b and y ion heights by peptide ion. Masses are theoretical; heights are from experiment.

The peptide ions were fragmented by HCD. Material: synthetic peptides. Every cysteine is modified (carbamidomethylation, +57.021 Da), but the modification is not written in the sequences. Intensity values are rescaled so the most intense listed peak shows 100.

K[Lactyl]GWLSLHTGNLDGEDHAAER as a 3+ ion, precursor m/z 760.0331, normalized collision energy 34
175.119;55 <y_1>
258.145;80 <b_2>
292.151;11 <y_5^2>
304.162;10 <y_2>
349.664;13 <y_6^2>
375.199;16 <y_3>
442.696;30 <y_8^2>
444.224;100 <b_3>
446.236;45 <y_4>
500.210;6 <y_9^2>
556.752;4 <y_10^2>
557.308;15 <b_4>
583.295;85 <y_5>
640.343;4 <b_11^2>
642.284;6 <y_12^2>
644.340;6 <b_5>
692.808;19 <y_13^2>
698.322;33 <y_6>
761.337;56 <y_14^2>
817.880;9 <y_15^2>
827.364;9 <y_7>
861.396;42 <y_16^2>
884.386;68 <y_8>
894.483;9 <b_7>
995.531;5 <b_8>
999.413;49 <y_9>
1010.977;12 <y_18^2>
1039.488;24 <y_19^2>
1112.497;20 <y_10>
1226.540;15 <y_11>
1283.561;49 <y_12>
1384.609;45 <y_13>
1394.706;7 <b_12>
1521.668;10 <y_14>

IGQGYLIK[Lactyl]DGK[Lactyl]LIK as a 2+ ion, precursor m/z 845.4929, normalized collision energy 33
147.113;17 <y_1>
171.113;25 <b_2>
260.197;11 <y_2>
299.171;14 <b_3>
356.193;10 <b_4>
373.281;20 <y_3>
519.256;13 <b_5>
573.397;4 <y_4>
630.419;46 <y_5>
632.340;6 <b_6>
659.356;5 <b_11^2>
745.445;42 <y_6>
945.562;100 <y_7>
1058.646;74 <y_8>
1171.730;69 <y_9>
1317.705;22 <b_11>
1334.793;14 <y_10>
1391.814;38 <y_11>
1576.895;8 <y_13>

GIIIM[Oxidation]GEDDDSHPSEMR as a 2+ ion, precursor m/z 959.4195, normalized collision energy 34
171.113;18 <b_2>
175.119;61 <y_1>
284.197;51 <b_3>
306.159;26 <y_2>
619.287;100 <y_5>
817.825;16 <y_14^2>
843.378;36 <y_7>
1073.432;17 <y_9>
1188.459;20 <y_10>
1374.523;59 <y_12>

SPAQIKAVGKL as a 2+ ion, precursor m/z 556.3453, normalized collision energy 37
132.102;12 <y_1>
185.092;100 <b_2>
256.129;50 <b_3>
260.197;30 <y_2>
313.187;12 <b_6^2>
317.218;40 <y_3>
384.188;74 <b_4>
416.287;18 <y_4>
426.751;1 <b_9^2>
428.784;5 <y_8^2>
464.303;14 <y_9^2>
487.324;29 <y_5>
490.798;16 <b_10^2>
497.272;29 <b_5>
512.829;50 <y_10^2>
615.419;55 <y_6>
625.367;10 <b_6>
696.404;31 <b_7>
728.503;42 <y_7>
795.472;23 <b_8>
852.494;13 <b_9>
856.561;24 <y_8>
927.599;41 <y_9>
1024.651;2 <y_10>

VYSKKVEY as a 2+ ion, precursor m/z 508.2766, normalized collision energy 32
182.081;22 <y_1>
263.139;24 <b_2>
311.124;2 <y_2>
350.171;3 <b_3>
377.211;18 <y_6^2>
410.192;2 <y_3>
417.740;5 <b_7^2>
458.742;67 <y_7^2>
538.287;24 <y_4>
606.361;17 <b_5>
666.382;17 <y_5>
705.429;9 <b_6>
753.414;100 <y_6>
834.472;10 <b_7>
916.477;32 <y_7>

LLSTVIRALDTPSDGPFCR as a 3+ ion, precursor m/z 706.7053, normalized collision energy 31
175.119;4 <y_1>
227.175;20 <b_2>
290.139;2 <y_4^2>
314.207;3 <b_3>
318.650;1 <y_5^2>
335.150;2 <y_2>
468.206;20 <y_8^2>
514.324;1 <b_5>
518.729;2 <y_9^2>
579.271;5 <y_4>
636.292;47 <y_5>
746.354;4 <y_13^2>
751.319;8 <y_6>
802.896;14 <y_14^2>
852.430;10 <y_15^2>
902.954;14 <y_16^2>
935.404;20 <y_8>
946.470;100 <y_17^2>
967.630;1 <b_9>
1003.012;11 <y_18^2>
1036.452;15 <y_9>
1082.657;9 <b_10>
1151.479;4 <y_10>
1183.704;9 <b_11>

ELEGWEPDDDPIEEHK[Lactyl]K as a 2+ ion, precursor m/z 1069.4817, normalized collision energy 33
243.134;18 <b_2>
347.229;25 <y_2>
484.288;20 <y_3>
613.330;18 <y_4>
952.510;99 <y_7>
1394.643;100 <y_11>
1523.686;24 <y_12>

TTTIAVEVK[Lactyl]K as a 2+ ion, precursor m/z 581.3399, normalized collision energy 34
147.113;80 <y_1>
203.103;18 <b_2>
347.229;46 <y_2>
446.297;21 <y_3>
575.340;30 <y_4>
674.408;45 <y_5>
716.383;10 <b_7>
745.445;100 <y_6>
858.529;27 <y_7>
959.577;32 <y_8>

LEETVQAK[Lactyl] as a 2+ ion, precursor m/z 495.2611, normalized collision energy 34
219.134;100 <y_1>
243.134;45 <b_2>
290.171;68 <y_2>
372.177;11 <b_3>
418.230;7 <y_3>
473.224;10 <b_4>
572.293;4 <b_5>

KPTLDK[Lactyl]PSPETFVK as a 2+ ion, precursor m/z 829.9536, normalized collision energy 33
147.113;43 <y_1>
226.155;44 <b_2>
246.181;33 <y_2>
327.203;6 <b_3>
393.250;18 <y_3>
440.287;11 <b_4>
470.261;3 <b_8^2>
494.297;21 <y_4>
552.800;3 <y_9^2>
555.314;27 <b_5>
583.309;7 <b_10^2>
623.340;2 <y_5>
633.832;15 <b_11^2>
707.367;3 <b_12^2>
720.393;37 <y_6>
755.430;44 <b_6>
756.901;2 <b_13^2>
765.906;25 <y_13^2>
807.425;11 <y_7>
852.483;3 <b_7>
904.477;100 <y_8>
939.515;35 <b_8>
1104.594;45 <y_9>
1165.610;20 <b_10>
1219.620;31 <y_10>
1266.658;24 <b_11>
1332.705;25 <y_11>
1413.726;31 <b_12>
1433.752;28 <y_12>
1512.794;18 <b_13>
1530.805;24 <y_13>

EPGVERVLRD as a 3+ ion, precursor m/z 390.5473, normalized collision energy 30
290.146;2 <y_2>
329.703;8 <y_5^2>
394.225;42 <y_6^2>
403.230;3 <y_3>
443.759;7 <y_7^2>
472.270;100 <y_8^2>
502.298;3 <y_4>
520.796;5 <y_9^2>

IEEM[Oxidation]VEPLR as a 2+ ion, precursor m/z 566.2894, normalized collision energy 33
175.119;100 <y_1>
243.134;22 <b_2>
288.203;5 <y_2>
372.177;4 <b_3>
385.256;44 <y_3>
514.298;22 <y_4>
613.367;21 <y_5>
760.402;5 <y_6>
889.445;17 <y_7>
1018.487;9 <y_8>

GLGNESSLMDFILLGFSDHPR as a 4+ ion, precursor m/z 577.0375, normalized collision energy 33
171.113;9 <b_2>
175.119;26 <y_1>
228.134;18 <b_3>
272.172;49 <y_2>
577.819;41 <y_10^2>
693.339;20 <y_18^3>
712.346;16 <y_19^3>
774.387;100 <y_13^2>